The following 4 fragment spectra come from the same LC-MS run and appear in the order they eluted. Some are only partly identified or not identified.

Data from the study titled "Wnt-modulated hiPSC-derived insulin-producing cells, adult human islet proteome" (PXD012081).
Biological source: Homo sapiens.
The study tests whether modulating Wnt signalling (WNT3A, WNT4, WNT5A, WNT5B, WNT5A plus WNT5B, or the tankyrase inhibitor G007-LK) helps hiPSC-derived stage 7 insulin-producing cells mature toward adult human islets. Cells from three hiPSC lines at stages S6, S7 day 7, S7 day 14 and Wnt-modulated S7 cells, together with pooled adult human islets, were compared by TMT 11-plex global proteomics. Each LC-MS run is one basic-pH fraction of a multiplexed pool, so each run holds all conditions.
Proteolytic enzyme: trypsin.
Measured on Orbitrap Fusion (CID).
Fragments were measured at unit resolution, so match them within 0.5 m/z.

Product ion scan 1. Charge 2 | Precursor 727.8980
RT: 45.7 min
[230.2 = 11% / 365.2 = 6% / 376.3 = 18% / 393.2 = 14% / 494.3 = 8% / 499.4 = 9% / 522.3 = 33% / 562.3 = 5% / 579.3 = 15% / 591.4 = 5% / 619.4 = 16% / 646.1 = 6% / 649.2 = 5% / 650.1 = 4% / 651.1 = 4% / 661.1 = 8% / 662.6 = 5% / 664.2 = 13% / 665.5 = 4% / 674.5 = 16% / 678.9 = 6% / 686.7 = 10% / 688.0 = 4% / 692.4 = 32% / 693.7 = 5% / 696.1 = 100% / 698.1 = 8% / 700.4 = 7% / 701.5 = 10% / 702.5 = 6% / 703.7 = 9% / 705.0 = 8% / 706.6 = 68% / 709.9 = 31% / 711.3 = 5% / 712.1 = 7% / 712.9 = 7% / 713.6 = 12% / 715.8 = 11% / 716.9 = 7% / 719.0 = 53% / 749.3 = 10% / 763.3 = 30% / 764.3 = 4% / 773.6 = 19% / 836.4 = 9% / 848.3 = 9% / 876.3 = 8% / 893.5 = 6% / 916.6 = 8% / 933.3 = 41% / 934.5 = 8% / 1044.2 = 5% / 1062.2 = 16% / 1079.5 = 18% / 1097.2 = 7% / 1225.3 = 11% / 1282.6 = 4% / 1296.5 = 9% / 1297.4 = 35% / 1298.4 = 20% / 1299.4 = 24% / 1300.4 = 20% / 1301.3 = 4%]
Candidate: (tmt)-YEGLGSGGEK(tmt)
ID confidence: 0.99
Identified fragments:
[230.2 = 11% = unknown / 365.2 = 6% = a1 / 376.3 = 18% = y1 / 393.2 = 14% = b1 / 494.3 = 8% = a2 / 499.4 = 9% = unknown / 522.3 = 33% = b2 / 562.3 = 5% = y3 / 579.3 = 15% = b3 / 591.4 = 5% = unknown / 619.4 = 16% = y4 / 646.1 = 6% = unknown / 649.2 = 5% = unknown / 650.1 = 4% = unknown / 651.1 = 4% = unknown / 661.1 = 8% = unknown / 662.6 = 5% = unknown / 664.2 = 13% = unknown / 665.5 = 4% = unknown / 674.5 = 16% = b4-18 / 678.9 = 6% = unknown / 686.7 = 10% = unknown / 688.0 = 4% = unknown / 692.4 = 32% = b4 / 693.7 = 5% = unknown / 696.1 = 100% = unknown / 698.1 = 8% = unknown / 700.4 = 7% = unknown / 701.5 = 10% = unknown / 702.5 = 6% = unknown / 703.7 = 9% = unknown / 705.0 = 8% = unknown / 706.6 = 68% = y5 / 709.9 = 31% = unknown / 711.3 = 5% = unknown / 712.1 = 7% = unknown / 712.9 = 7% = unknown / 713.6 = 12% = unknown / 715.8 = 11% = unknown / 716.9 = 7% = unknown / 719.0 = 53% = precursor-18^2 / 749.3 = 10% = b5 / 763.3 = 30% = y6 / 764.3 = 4% = y6+i / 773.6 = 19% = unknown / 836.4 = 9% = b6 / 848.3 = 9% = unknown / 876.3 = 8% = unknown / 893.5 = 6% = b7 / 916.6 = 8% = y8-17 / 933.3 = 41% = y8 / 934.5 = 8% = unknown / 1044.2 = 5% = unknown / 1062.2 = 16% = unknown / 1079.5 = 18% = b9 / 1097.2 = 7% = unknown / 1225.3 = 11% = unknown / 1282.6 = 4% = unknown / 1296.5 = 9% = unknown / 1297.4 = 35% = unknown / 1298.4 = 20% = unknown / 1299.4 = 24% = unknown / 1300.4 = 20% = unknown / 1301.3 = 4% = unknown]

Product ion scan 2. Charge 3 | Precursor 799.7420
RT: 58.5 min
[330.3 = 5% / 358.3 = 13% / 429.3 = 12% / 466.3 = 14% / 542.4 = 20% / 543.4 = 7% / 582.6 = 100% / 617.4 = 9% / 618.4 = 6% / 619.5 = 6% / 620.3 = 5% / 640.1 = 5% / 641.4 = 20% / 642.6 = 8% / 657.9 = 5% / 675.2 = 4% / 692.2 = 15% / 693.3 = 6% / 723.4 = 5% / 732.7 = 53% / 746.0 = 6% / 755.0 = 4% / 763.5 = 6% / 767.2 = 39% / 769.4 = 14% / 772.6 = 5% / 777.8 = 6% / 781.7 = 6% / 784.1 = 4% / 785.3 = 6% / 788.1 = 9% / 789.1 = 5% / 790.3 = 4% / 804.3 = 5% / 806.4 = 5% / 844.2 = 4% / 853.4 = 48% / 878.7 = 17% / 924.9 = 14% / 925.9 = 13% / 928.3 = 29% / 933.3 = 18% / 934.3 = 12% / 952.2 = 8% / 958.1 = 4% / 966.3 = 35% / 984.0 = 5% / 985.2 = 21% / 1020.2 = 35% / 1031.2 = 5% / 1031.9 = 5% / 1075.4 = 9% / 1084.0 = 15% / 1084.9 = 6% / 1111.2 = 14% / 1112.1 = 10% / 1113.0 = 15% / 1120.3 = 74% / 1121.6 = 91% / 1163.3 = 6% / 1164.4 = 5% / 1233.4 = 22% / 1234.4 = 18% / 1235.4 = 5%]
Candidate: (tmt)-QAIVYEGQDK(tmt)NPEMC(cam)R picked at isotope +1
ID confidence: 0.70
Close rivals: (tmt)-QAIVYEGQDK(tmt)N(deam)PEMC(cam)R (0.25)
Deamidation and a 13C precursor both add about 1 Da.
Identified fragments, assuming the first:
[330.3 = 5% = a1 / 358.3 = 13% = b1 / 429.3 = 12% = b2 / 466.3 = 14% = y3 / 542.4 = 20% = b3 / 543.4 = 7% = b3+i / 582.6 = 100% = y7^2 / 617.4 = 9% = b9^2 / 618.4 = 6% = unknown / 619.5 = 6% = unknown / 620.3 = 5% = unknown / 640.1 = 5% = y8^2 / 641.4 = 20% = b4 / 642.6 = 8% = unknown / 657.9 = 5% = unknown / 675.2 = 4% = y5-17 / 692.2 = 15% = y5 / 693.3 = 6% = y5+i / 723.4 = 5% = unknown / 732.7 = 53% = y10^2 / 746.0 = 6% = unknown / 755.0 = 4% = unknown / 763.5 = 6% = unknown / 767.2 = 39% = unknown / 769.4 = 14% = unknown / 772.6 = 5% = unknown / 777.8 = 6% = unknown / 781.7 = 6% = unknown / 784.1 = 4% = unknown / 785.3 = 6% = unknown / 788.1 = 9% = unknown / 789.1 = 5% = unknown / 790.3 = 4% = unknown / 804.3 = 5% = b5 / 806.4 = 5% = y6 / 844.2 = 4% = unknown / 853.4 = 48% = b11^2 / 878.7 = 17% = y12^2 / 924.9 = 14% = unknown / 925.9 = 13% = unknown / 928.3 = 29% = y13^2 / 933.3 = 18% = b6 / 934.3 = 12% = b6+i / 952.2 = 8% = unknown / 958.1 = 4% = unknown / 966.3 = 35% = b13^2 / 984.0 = 5% = unknown / 985.2 = 21% = unknown / 1020.2 = 35% = y15^2 / 1031.2 = 5% = unknown / 1031.9 = 5% = unknown / 1075.4 = 9% = unknown / 1084.0 = 15% = unknown / 1084.9 = 6% = unknown / 1111.2 = 14% = unknown / 1112.1 = 10% = unknown / 1113.0 = 15% = unknown / 1120.3 = 74% = unknown / 1121.6 = 91% = unknown / 1163.3 = 6% = unknown / 1164.4 = 5% = unknown / 1233.4 = 22% = b9 / 1234.4 = 18% = b9+i / 1235.4 = 5% = unknown]

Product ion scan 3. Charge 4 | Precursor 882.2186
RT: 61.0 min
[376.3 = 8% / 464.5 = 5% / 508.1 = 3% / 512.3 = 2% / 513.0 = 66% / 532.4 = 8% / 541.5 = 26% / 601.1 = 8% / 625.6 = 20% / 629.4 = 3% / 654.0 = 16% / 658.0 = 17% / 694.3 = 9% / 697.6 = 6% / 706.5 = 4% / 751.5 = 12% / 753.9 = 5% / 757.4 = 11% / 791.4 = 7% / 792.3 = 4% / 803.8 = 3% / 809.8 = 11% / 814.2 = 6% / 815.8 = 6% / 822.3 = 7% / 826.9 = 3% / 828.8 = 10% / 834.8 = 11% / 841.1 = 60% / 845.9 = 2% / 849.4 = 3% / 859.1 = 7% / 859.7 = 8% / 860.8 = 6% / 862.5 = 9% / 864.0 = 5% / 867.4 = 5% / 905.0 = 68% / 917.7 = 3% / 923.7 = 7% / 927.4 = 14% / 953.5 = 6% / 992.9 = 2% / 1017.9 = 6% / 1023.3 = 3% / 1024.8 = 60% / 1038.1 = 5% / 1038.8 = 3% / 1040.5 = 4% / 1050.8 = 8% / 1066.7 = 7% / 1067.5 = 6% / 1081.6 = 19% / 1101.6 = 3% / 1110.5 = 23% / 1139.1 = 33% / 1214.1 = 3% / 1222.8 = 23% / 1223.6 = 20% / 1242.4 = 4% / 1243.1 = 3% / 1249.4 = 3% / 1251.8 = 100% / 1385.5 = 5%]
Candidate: (tmt)-GAP(ox)GEK(tmt)GEGGPP(ox)GVAGPP(ox)GGSGPAGPP(ox)GPQGVK(tmt)
ID confidence: 0.60
Identified fragments:
[376.3 = 8% = y1 / 464.5 = 5% = unknown / 508.1 = 3% = unknown / 512.3 = 2% = unknown / 513.0 = 66% = y8^2 / 532.4 = 8% = y3 / 541.5 = 26% = y9^2 / 601.1 = 8% = unknown / 625.6 = 20% = y11^2 / 629.4 = 3% = unknown / 654.0 = 16% = y12^2 / 658.0 = 17% = b10^2 / 694.3 = 9% = unknown / 697.6 = 6% = unknown / 706.5 = 4% = b11^2 / 751.5 = 12% = unknown / 753.9 = 5% = unknown / 757.4 = 11% = y5 / 791.4 = 7% = b13^2 / 792.3 = 4% = unknown / 803.8 = 3% = unknown / 809.8 = 11% = unknown / 814.2 = 6% = unknown / 815.8 = 6% = unknown / 822.3 = 7% = unknown / 826.9 = 3% = unknown / 828.8 = 10% = unknown / 834.8 = 11% = unknown / 841.1 = 60% = b14^2 / 845.9 = 2% = unknown / 849.4 = 3% = unknown / 859.1 = 7% = unknown / 859.7 = 8% = unknown / 860.8 = 6% = unknown / 862.5 = 9% = unknown / 864.0 = 5% = unknown / 867.4 = 5% = unknown / 905.0 = 68% = b16^2 / 917.7 = 3% = unknown / 923.7 = 7% = y19^2 / 927.4 = 14% = y7 / 953.5 = 6% = b17^2 / 992.9 = 2% = unknown / 1017.9 = 6% = unknown / 1023.3 = 3% = unknown / 1024.8 = 60% = y8 / 1038.1 = 5% = unknown / 1038.8 = 3% = unknown / 1040.5 = 4% = unknown / 1050.8 = 8% = unknown / 1066.7 = 7% = unknown / 1067.5 = 6% = unknown / 1081.6 = 19% = y9 / 1101.6 = 3% = unknown / 1110.5 = 23% = b21^2 / 1139.1 = 33% = b22^2 / 1214.1 = 3% = unknown / 1222.8 = 23% = unknown / 1223.6 = 20% = unknown / 1242.4 = 4% = unknown / 1243.1 = 3% = unknown / 1249.4 = 3% = unknown / 1251.8 = 100% = b25^2 / 1385.5 = 5% = unknown]

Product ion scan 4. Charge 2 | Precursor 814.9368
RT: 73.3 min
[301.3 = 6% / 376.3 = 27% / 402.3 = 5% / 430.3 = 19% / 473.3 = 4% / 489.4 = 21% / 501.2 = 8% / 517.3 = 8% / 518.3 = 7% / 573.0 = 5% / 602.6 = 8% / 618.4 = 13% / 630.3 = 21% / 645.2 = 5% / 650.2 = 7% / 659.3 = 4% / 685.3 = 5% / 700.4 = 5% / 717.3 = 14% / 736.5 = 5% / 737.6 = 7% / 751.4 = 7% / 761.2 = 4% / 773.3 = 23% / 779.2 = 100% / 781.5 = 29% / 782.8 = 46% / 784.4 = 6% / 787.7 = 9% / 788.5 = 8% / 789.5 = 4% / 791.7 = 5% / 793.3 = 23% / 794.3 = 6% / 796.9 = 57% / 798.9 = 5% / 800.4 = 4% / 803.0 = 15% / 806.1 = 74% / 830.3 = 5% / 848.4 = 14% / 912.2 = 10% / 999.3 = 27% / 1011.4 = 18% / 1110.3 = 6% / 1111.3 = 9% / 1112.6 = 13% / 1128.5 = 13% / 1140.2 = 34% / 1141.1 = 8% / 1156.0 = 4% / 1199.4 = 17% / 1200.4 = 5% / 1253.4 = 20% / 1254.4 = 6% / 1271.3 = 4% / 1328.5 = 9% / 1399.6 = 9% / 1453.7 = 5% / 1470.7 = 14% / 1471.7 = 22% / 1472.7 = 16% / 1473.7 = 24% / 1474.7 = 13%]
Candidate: (tmt)-AEAESMYQ(deam)IK(tmt)
ID confidence: 0.99
Identified fragments:
[301.3 = 6% = b1 / 376.3 = 27% = y1 / 402.3 = 5% = a2 / 430.3 = 19% = b2 / 473.3 = 4% = a3 / 489.4 = 21% = y2 / 501.2 = 8% = b3 / 517.3 = 8% = unknown / 518.3 = 7% = unknown / 573.0 = 5% = unknown / 602.6 = 8% = unknown / 618.4 = 13% = y3 / 630.3 = 21% = b4 / 645.2 = 5% = unknown / 650.2 = 7% = unknown / 659.3 = 4% = unknown / 685.3 = 5% = unknown / 700.4 = 5% = unknown / 717.3 = 14% = b5 / 736.5 = 5% = unknown / 737.6 = 7% = unknown / 751.4 = 7% = unknown / 761.2 = 4% = unknown / 773.3 = 23% = unknown / 779.2 = 100% = unknown / 781.5 = 29% = y4 / 782.8 = 46% = unknown / 784.4 = 6% = unknown / 787.7 = 9% = unknown / 788.5 = 8% = unknown / 789.5 = 4% = unknown / 791.7 = 5% = unknown / 793.3 = 23% = unknown / 794.3 = 6% = unknown / 796.9 = 57% = unknown / 798.9 = 5% = unknown / 800.4 = 4% = unknown / 803.0 = 15% = unknown / 806.1 = 74% = precursor-18^2 / 830.3 = 5% = b6-18 / 848.4 = 14% = b6 / 912.2 = 10% = y5 / 999.3 = 27% = y6 / 1011.4 = 18% = b7 / 1110.3 = 6% = unknown / 1111.3 = 9% = unknown / 1112.6 = 13% = unknown / 1128.5 = 13% = y7 / 1140.2 = 34% = b8 / 1141.1 = 8% = b8+i / 1156.0 = 4% = unknown / 1199.4 = 17% = y8 / 1200.4 = 5% = y8+i / 1253.4 = 20% = b9 / 1254.4 = 6% = b9+i / 1271.3 = 4% = unknown / 1328.5 = 9% = y9 / 1399.6 = 9% = unknown / 1453.7 = 5% = unknown / 1470.7 = 14% = unknown / 1471.7 = 22% = unknown / 1472.7 = 16% = unknown / 1473.7 = 24% = unknown / 1474.7 = 13% = unknown]